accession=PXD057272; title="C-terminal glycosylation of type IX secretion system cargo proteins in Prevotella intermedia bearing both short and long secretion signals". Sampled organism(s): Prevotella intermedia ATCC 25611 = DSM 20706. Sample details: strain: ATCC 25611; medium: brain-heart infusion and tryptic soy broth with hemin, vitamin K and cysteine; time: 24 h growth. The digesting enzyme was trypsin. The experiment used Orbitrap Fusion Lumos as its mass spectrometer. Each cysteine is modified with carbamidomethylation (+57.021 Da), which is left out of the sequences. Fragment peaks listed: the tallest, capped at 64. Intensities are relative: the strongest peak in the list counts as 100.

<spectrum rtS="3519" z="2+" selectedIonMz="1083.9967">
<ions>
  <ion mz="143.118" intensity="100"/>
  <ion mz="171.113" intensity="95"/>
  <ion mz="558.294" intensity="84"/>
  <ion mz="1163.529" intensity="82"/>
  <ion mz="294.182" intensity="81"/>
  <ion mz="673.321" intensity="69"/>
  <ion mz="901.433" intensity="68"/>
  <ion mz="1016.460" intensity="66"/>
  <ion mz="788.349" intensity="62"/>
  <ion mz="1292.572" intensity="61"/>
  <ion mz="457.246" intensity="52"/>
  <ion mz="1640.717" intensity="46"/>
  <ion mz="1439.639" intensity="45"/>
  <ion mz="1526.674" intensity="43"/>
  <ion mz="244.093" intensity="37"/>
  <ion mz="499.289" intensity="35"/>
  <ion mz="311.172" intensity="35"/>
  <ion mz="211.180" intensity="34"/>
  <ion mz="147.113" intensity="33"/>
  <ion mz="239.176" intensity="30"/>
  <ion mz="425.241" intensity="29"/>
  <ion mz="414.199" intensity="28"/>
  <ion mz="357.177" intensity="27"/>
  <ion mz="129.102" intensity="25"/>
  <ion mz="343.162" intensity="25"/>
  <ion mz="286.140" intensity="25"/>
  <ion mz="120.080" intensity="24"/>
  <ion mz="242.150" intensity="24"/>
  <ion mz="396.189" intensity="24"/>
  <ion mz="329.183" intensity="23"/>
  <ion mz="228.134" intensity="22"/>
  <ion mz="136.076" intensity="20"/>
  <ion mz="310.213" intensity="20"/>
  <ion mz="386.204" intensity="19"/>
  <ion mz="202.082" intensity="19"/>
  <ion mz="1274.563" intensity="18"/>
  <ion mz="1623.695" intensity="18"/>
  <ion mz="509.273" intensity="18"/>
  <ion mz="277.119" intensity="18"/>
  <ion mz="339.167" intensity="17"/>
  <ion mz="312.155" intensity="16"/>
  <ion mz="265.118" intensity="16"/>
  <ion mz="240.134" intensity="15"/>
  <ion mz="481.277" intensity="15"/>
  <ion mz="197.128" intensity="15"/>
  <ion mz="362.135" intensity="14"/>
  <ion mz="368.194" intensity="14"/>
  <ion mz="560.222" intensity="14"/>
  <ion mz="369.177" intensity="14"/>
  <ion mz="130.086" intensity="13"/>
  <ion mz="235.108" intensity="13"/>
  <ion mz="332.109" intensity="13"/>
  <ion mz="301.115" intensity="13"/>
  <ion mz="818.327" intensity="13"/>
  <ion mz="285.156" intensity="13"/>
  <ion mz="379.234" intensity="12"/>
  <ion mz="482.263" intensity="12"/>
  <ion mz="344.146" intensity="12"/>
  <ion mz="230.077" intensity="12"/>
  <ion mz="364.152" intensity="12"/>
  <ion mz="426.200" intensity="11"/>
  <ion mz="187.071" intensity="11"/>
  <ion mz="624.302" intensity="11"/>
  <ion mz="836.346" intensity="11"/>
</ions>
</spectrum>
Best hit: GLADGLNSFEFDLDDTYFK (near certain, 99%)
Theoretical neutral mass: 2165.9793 Da
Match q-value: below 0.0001
Precursor neutral mass: 2165.979 Da
Order not fixed by the main ion series: G1-L2
Assigned peaks:
147.113	y1
294.182	y2
457.246	y3
558.294	y4
673.321	y5
788.349	y6
901.433	y7
1016.460	y8
1163.529	y9
1292.572	y10
1439.639	y11
1526.674	y12
1640.717	y13
171.113	b2
242.150	b3
357.177	b4
414.199	b5
129.102	y1-H2O
130.086	y1-NH3
1274.563	y10-H2O
1623.695	y13-NH3
339.167	b4-H2O
396.189	b5-H2O
509.273	b6-H2O
624.302	b7-NH3
143.118	a2
329.183	a4
386.204	a5
187.071	internal AD
202.082	internal NS
228.134	internal LN
235.108	internal SF
244.093	internal ADG
265.118	internal TY
277.119	internal FE
285.156	internal GLN
286.140	internal DGL
332.109	internal DDT
344.146	internal DLD
364.152	internal SFE
120.080	F immonium
136.076	Y immonium